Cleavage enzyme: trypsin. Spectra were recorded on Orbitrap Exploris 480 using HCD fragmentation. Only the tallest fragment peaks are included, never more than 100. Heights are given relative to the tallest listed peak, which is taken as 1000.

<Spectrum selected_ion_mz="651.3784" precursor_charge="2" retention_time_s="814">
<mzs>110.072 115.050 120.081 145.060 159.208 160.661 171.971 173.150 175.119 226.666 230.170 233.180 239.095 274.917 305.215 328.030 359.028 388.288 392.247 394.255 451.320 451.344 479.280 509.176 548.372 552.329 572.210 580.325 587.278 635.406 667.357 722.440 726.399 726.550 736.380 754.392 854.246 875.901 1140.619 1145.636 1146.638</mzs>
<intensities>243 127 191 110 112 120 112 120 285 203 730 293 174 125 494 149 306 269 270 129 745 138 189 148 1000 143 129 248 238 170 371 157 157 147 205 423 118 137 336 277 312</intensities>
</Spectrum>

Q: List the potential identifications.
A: (+304.21)-SSTSSPK(+304.21)
Probability correct: 99%

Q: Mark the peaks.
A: 451.320 -> y_1; 548.372 -> y_2; 635.406 -> y_3; 722.440 -> y_4; 392.247 -> b_1; 479.280 -> b_2; 580.325 -> b_3; 667.357 -> b_4; 754.392 -> b_5; 736.380 -> b_5-18; 552.329 -> a_3; 726.399 -> a_5; 305.215 -> intact tag

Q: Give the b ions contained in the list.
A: b1, b2, b3, b4 and b5.

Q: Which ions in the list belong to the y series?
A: y1, y2, y3 and y4.